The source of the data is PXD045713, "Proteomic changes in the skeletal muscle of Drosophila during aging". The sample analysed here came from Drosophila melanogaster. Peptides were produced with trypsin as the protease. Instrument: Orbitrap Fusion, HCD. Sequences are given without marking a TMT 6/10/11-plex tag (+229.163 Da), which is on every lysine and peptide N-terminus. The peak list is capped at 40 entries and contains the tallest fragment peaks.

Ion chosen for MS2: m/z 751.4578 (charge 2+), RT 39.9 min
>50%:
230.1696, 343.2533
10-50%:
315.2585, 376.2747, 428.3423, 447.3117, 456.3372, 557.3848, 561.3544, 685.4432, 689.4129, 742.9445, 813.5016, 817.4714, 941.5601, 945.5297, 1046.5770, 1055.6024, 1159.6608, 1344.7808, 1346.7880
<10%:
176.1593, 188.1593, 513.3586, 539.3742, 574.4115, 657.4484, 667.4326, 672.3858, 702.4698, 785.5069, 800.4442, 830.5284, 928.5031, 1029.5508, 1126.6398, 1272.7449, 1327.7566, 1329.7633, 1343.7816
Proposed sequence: LITQQQNAK
Assignment confidence: high, 99%
Modifications: only the fixed ones
Calculated monoisotopic mass: 1500.9030 Da
Error: -1.3 ppm
Bonds covered: 8 of 8
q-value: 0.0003
Protein match: Titin (sls, Q9I7U4)
Protein positions: 5041-5049
Protein's organism: Drosophila melanogaster
Precursor neutral mass: 1500.901 Da
Fragment ions: y1+ +K 376.2747, y2+ +A 447.3117, y3+ +N 561.3544, y4+ +Q 689.4129, y5+ +Q 817.4714, y6+ +Q 945.5297, y7+ +T 1046.5770, y8+ +I 1159.6608, b1+ +L 343.2533, b2+ +I 456.3372, b3+ +T 557.3848, b4+ +Q 685.4432, b5+ +Q 813.5016, b6+ +Q 941.5601, b7+ +N 1055.6024, b8+ +A 1126.6398, y4-NH3+ 672.3858, y5-NH3+ 800.4442, y6-NH3+ 928.5031, y7-NH3+ 1029.5508, b3-H2O+ 539.3742, b4-H2O+ 667.4326, a1+ 315.2585, a2+ 428.3423, a4+ 657.4484, a5+ 785.5069, precursor-NH3++ 742.9445, whole tag 230.1696